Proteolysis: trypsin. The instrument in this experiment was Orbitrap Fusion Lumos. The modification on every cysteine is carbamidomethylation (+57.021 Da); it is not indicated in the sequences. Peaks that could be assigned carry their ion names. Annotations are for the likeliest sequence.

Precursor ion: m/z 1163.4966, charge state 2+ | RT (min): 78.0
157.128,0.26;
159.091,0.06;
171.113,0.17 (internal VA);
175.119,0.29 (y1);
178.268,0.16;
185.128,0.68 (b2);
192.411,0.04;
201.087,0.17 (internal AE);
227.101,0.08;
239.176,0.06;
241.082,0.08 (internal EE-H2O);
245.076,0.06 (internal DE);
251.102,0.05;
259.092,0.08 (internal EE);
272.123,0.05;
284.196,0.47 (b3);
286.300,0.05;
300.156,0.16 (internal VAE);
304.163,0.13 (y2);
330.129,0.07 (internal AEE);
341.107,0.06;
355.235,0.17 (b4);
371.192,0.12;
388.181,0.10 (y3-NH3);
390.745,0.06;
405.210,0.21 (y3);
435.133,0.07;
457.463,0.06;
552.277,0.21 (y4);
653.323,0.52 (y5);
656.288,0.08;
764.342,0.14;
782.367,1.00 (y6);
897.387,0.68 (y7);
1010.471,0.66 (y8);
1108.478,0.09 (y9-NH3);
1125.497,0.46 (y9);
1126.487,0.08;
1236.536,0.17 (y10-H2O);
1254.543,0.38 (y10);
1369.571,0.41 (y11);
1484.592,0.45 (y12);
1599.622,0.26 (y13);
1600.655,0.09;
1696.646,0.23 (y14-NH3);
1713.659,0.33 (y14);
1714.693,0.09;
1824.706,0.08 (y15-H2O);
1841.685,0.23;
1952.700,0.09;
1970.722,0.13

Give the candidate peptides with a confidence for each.
AIVAEENDDDEDIDETFTER (99%)

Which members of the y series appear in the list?
y1, y2, y3, y4, y5, y6, y7, y8, y9, y10, y11, y12, y13 and y14.

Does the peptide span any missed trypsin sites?
No site was missed.